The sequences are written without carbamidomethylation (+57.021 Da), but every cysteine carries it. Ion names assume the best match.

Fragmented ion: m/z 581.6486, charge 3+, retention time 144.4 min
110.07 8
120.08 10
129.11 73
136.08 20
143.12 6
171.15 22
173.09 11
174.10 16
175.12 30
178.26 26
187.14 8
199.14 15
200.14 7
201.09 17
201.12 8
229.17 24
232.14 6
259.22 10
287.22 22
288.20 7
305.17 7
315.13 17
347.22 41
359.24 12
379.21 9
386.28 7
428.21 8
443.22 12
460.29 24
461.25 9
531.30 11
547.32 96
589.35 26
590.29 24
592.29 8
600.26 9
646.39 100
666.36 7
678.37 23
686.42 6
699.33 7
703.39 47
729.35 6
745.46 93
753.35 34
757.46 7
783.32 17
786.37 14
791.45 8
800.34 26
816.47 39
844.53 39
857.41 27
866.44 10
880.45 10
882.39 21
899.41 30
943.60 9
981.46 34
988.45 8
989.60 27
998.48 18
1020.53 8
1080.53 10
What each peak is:
| m/z | ion |
|---|---|
| 175.12 | y1 |
| 288.20 | y2 |
| 359.24 | y3 |
| 460.29 | y4 |
| 547.32 | y5 |
| 646.39 | y6 |
| 745.46 | y7 |
| 844.53 | y8 |
| 943.60 | y9 |
| 201.09 | b2 |
| 315.13 | b3 |
| 428.21 | b4 |
| 600.26 | b6 |
| 800.34 | b8 |
| 899.41 | b9 |
| 998.48 | b10 |
| 783.32 | b8-NH3 |
| 882.39 | b9-NH3 |
| 981.46 | b10-NH3 |
| 1080.53 | b11-NH3 |
| 173.09 | a2 |
| 171.15 | internal VV-CO |
| 199.14 | internal VV |
Ranked matches:
  AENLGDAEVVVVSTAIR	very high
Chemical formula: C74H127N21O27 | Cleavages seen: 13 of 16 | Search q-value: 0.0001 | Protein match: UDP-N-acetylmuramate--L-alanine ligase (murC, Q2K6C2) | Location: 61-77 | Precursor neutral mass: 1741.924 Da | Order not fixed by the main ion series: A1-E2, G5-D6, A7-E8

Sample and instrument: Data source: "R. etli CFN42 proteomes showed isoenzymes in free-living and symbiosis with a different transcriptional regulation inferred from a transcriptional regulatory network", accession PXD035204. Taxon: Rhizobium etli CFN 42. Conditions of this sample: strain: CFN42; material: free-living cells; setting: free-living culture; time: 6 h growth; medium: minimal medium with ammonium chloride and succinate. The peptides come from proteins digested with trypsin. Fragment spectra were generated by HCD and measured on LTQ.